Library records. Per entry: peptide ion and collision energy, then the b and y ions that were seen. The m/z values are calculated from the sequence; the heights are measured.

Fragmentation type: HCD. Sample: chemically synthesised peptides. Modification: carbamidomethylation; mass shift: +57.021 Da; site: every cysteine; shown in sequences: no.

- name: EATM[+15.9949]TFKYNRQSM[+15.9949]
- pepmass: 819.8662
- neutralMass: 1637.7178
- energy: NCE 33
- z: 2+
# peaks
166.053:31.0 (y1)
201.087:25.0 (b2)
253.085:14.6 (y2)
302.135:28.8 (b3)
545.261:8.3 (y8++)
595.785:22.0 (y9++)
629.798:8.6 (b10++)
651.288:54.3 (y5)
669.302:15.0 (y10++)
719.826:35.4 (y11++)
737.343:14.1 (b12++)
814.351:100.0 (y6)
942.446:63.4 (y7)
1089.515:51.7 (y8)
1190.562:34.3 (y9)

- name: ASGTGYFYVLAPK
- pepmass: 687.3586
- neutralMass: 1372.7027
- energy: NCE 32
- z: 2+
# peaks
147.113:11.0 (y1)
159.076:35.7 (b2)
216.098:7.0 (b3)
244.166:100.0 (y2)
315.203:51.0 (y3)
317.146:10.6 (b4)
374.167:4.4 (b5)
419.247:2.7 (y7++)
428.287:26.9 (y4)
527.355:20.6 (y5)
537.230:3.7 (b6)
579.813:1.3 (y10++)
684.299:1.7 (b7)
690.419:46.8 (y6)
837.487:81.9 (y7)
847.362:1.7 (b8)
946.430:2.1 (b9)
1000.550:33.9 (y8)
1057.572:66.6 (y9)
1059.515:1.6 (b10)
1158.619:11.8 (y10)
1215.641:22.7 (y11)
1302.673:3.3 (y12)

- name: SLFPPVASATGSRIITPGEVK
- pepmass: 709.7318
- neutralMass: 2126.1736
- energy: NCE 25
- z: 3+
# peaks
147.113:2.4 (y1)
201.123:24.8 (b2)
246.181:4.6 (y2)
348.192:11.7 (b3)
445.245:2.6 (b4)
529.298:3.1 (y5)
629.362:1.1 (y12++)
630.346:2.0 (y6)
708.396:3.7 (y14++)
743.915:5.5 (y15++)
793.449:2.8 (y16++)
841.975:52.9 (y17++)
890.502:100.0 (y18++)
941.507:3.0 (b19++)
964.036:20.2 (y19++)

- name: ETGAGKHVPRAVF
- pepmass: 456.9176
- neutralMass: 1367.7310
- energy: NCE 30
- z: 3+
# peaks
166.086:14.7 (y1)
231.098:2.6 (b2)
265.155:0.7 (y2)
295.176:6.0 (y5++)
344.711:1.8 (y6++)
413.240:8.3 (y7++)
477.288:1.3 (y8++)
492.293:1.3 (y4)
505.798:10.1 (y9++)
541.317:5.5 (y10++)
569.828:46.7 (y11++)
589.346:100.0 (y5)
602.333:1.7 (b12++)
620.352:13.0 (y12++)
681.331:1.0 (b7)
688.414:15.7 (y6)
825.473:10.9 (y7)

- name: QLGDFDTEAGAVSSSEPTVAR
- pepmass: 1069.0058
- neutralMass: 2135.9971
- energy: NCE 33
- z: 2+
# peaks
175.119:20.0 (y1)
242.150:5.9 (b2)
246.156:22.6 (y2)
299.171:3.7 (b3)
414.198:4.6 (b4)
543.325:72.6 (y5)
561.267:3.8 (b5)
672.367:5.6 (y6)
676.294:5.6 (b6)
759.400:20.8 (y7)
777.341:4.2 (b7)
846.432:27.4 (y8)
933.464:100.0 (y9)
1032.532:65.4 (y10)
1103.569:24.7 (y11)
1160.591:86.1 (y12)
1231.628:65.3 (y13)
1360.670:20.6 (y14)
1461.718:23.8 (y15)
1576.745:14.1 (y16)

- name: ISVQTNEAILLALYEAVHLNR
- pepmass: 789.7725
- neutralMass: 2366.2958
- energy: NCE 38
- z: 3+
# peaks
175.119:13.8 (y1)
201.123:43.2 (b2)
270.156:7.8 (y4++)
289.162:17.8 (y2)
300.192:3.9 (b3)
319.690:2.8 (y5++)
355.209:2.3 (y6++)
402.246:30.3 (y3)
419.730:2.2 (y7++)
501.262:13.4 (y8++)
539.305:59.9 (y4)
557.804:6.5 (y9++)
593.322:13.3 (y10++)
638.373:30.6 (y5)
643.341:2.8 (b6)
649.864:9.4 (y11++)
706.406:10.6 (y12++)
709.410:60.8 (y6)
762.948:3.3 (y13++)
772.384:6.0 (b7)
798.467:3.6 (y14++)
838.453:61.2 (y7)
843.421:10.2 (b8)
956.505:9.1 (b9)
1001.516:100.0 (y8)
1034.563:2.2 (y18++)
1069.589:4.4 (b10)
1114.600:61.6 (y9)
1185.637:97.5 (y10)
1298.722:61.1 (y11)
1411.806:50.3 (y12)
1524.890:14.1 (y13)
1595.927:5.3 (y14)

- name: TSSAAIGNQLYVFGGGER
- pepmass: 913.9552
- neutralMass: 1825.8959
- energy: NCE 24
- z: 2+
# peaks
175.119:8.3 (y1)
276.119:3.0 (b3)
347.156:6.3 (b4)
418.193:34.1 (b5)
475.226:26.0 (y5)
531.277:18.0 (b6)
588.299:4.2 (b7)
622.294:44.7 (y6)
705.362:9.3 (y13++)
721.363:29.3 (y7)
740.881:7.2 (y14++)
776.399:5.4 (y15++)
819.915:5.2 (y16++)
830.400:10.3 (b9)
884.426:39.8 (y8)
943.484:9.3 (b10)
997.510:26.4 (y9)
1106.548:10.4 (b11)
1125.569:13.3 (y10)
1239.612:21.8 (y11)
1296.633:100.0 (y12)
1352.684:3.6 (b13)
1409.706:25.6 (b14)
1409.717:25.6 (y13)
1480.754:7.4 (y14)

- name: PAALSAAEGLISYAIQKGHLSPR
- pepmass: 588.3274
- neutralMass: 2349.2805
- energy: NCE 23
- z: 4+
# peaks
169.097:10.9 (b2)
240.134:7.6 (b3)
353.218:7.2 (b4)
359.204:2.0 (y3)
423.907:3.3 (y11+++)
440.250:2.0 (b5)
452.918:9.9 (y12+++)
472.288:2.8 (y4)
490.612:23.5 (y13+++)
511.287:6.3 (b6)
518.307:13.9 (y9++)
528.307:6.1 (y14+++)
547.314:13.9 (y15+++)
553.825:20.4 (y10++)
582.325:11.8 (b7)
590.328:10.2 (y16+++)
614.007:8.7 (y17+++)
627.007:1.9 (b19+++)
635.357:38.4 (y11++)
637.686:8.8 (y18+++)
666.697:19.2 (y19+++)
678.873:100.0 (y12++)
704.392:15.7 (y20+++)
711.367:5.6 (b8)
728.071:24.7 (y21+++)
735.415:54.6 (y13++)
751.750:10.1 (y22+++)
768.389:30.3 (b9)
791.957:5.0 (y14++)
820.468:20.7 (y15++)
881.473:24.8 (b10)
884.989:6.4 (y16++)
920.507:4.7 (y17++)
999.542:5.4 (y19++)

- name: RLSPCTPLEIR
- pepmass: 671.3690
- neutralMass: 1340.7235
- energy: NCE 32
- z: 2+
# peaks
175.119:34.6 (y1)
270.192:4.0 (b2)
288.203:100.0 (y2)
357.224:6.4 (b3)
358.181:1.2 (b6++)
406.708:2.6 (b7++)
463.250:1.6 (b8++)
493.260:5.2 (y8++)
527.771:2.4 (b9++)
536.776:1.8 (y9++)
584.313:1.0 (b10++)
614.308:2.9 (b5)
627.382:5.9 (y5)
715.356:12.8 (b6)
728.430:2.9 (y6)
888.461:1.1 (y7)
925.492:7.8 (b8)
985.514:9.3 (y8)
1054.535:59.7 (b9)
1072.546:7.8 (y9)
1167.619:8.6 (b10)
1185.630:10.1 (y10)

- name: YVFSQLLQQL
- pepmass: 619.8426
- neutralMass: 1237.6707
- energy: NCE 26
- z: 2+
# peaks
132.102:30.2 (y1)
260.160:78.4 (y2)
263.139:70.2 (b2)
388.219:35.7 (y3)
410.207:18.2 (b3)
501.303:20.6 (y4)
614.387:19.8 (y5)
625.298:30.1 (b5)
738.382:100.0 (b6)
742.446:10.8 (y6)
851.466:47.6 (b7)
976.546:16.9 (y8)
979.525:27.0 (b8)
1107.583:13.3 (b9)

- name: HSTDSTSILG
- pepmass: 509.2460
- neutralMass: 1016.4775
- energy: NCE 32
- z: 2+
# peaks
189.123:69.9 (y2)
225.098:13.4 (b2)
441.173:14.8 (b4)
528.205:12.4 (b5)
629.253:13.5 (b6)
716.285:100.0 (b7)
829.369:59.8 (b8)

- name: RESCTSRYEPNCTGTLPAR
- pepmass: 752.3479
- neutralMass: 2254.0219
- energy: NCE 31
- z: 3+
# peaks
175.119:88.9 (y1)
286.151:10.6 (b2)
343.209:30.5 (y3)
439.201:20.9 (b7++)
456.293:7.8 (y4)
520.733:11.8 (b8++)
543.772:19.6 (y10++)
585.254:100.0 (b9++)
608.293:19.1 (y11++)
614.362:17.4 (y6)
715.410:17.3 (y7)
721.293:8.4 (b6)
849.852:10.9 (b14++)
875.440:15.3 (y8)
900.375:28.3 (b15++)
956.917:53.7 (b16++)
985.446:30.2 (y17++)
1005.444:11.5 (b17++)
1040.962:38.6 (b18++)
1049.968:35.8 (y18++)
1086.536:82.2 (y10)
1215.579:20.2 (y11)
1378.642:8.8 (y12)

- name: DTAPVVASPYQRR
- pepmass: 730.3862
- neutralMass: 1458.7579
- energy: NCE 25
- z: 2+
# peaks
175.119:3.9 (y1)
217.082:0.7 (b2)
288.119:0.5 (b3)
385.172:0.8 (b4)
484.240:1.2 (b5)
488.770:1.2 (y8++)
583.309:1.3 (b6)
586.830:13.1 (y10++)
622.342:4.3 (y4)
622.349:4.3 (y11++)
654.346:0.6 (b7)
672.873:100.0 (y12++)
719.395:1.2 (y5)
806.427:1.2 (y6)
877.464:1.4 (y7)
1172.653:0.7 (y10)

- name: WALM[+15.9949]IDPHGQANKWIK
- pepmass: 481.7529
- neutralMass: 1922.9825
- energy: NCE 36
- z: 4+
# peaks
147.113:100.0 (y1)
258.124:33.5 (b2)
260.197:54.3 (y2)
361.202:8.1 (y9+++)
371.208:11.3 (b3)
393.552:24.4 (y10+++)
446.276:25.0 (y3)
472.769:9.3 (y8++)
518.243:6.5 (b4)
541.299:94.9 (y9++)
574.371:10.6 (y4)
589.825:60.9 (y10++)
759.451:9.6 (y6)
777.398:7.3 (y13++)
944.531:35.1 (y8)